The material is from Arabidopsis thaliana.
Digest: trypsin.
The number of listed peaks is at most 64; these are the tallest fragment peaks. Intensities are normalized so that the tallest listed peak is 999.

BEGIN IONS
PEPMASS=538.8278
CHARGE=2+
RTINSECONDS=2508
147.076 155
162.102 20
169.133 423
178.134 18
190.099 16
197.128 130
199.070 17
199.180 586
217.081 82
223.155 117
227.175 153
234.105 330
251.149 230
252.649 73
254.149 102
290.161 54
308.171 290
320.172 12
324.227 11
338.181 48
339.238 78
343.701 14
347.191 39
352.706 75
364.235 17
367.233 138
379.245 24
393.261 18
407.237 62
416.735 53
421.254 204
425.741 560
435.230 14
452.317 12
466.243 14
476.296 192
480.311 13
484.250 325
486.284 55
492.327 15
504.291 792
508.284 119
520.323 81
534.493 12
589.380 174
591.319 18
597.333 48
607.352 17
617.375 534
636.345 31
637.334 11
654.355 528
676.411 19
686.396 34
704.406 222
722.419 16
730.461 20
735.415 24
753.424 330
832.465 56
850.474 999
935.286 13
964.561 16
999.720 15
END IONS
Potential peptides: {"ILPVGIHISQ": 0.99}
Molecular formula: C50H85N13O13
Precursor mass error: +1.9 ppm
Matched intensity: 84%
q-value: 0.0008
Protein: Alpha,alpha-trehalose-phosphate synthase [UDP-forming] 5 (TPS5, O23617)
Position in protein: 301-310
Peak identities:
147.08	y(1)
234.11	y(2)
347.19	y(3)
484.25	y(4)
597.33	y(5)
654.36	y(6)
753.42	y(7)
850.47	y(8)
425.74	y(8)++
227.18	b(2)
324.23	b(3)
730.46	b(7)
217.08	y(2)-NH3
466.24	y(4)-H2O
636.35	y(6)-H2O
637.33	y(6)-NH3
735.42	y(7)-H2O
832.47	y(8)-H2O
416.74	y(8)-H2O++
199.18	a(2)
169.13	int PV-CO
197.13	int PV
223.16	int IH-CO
251.15	int IH
254.15	int PVG
308.17	int GIH
320.17	int HIS-H2O
338.18	int HIS
364.24	int IHI
367.23	int LPVG
407.24	int VGIH
421.25	int GIHI
504.29	int PVGIH
617.38	int PVGIHI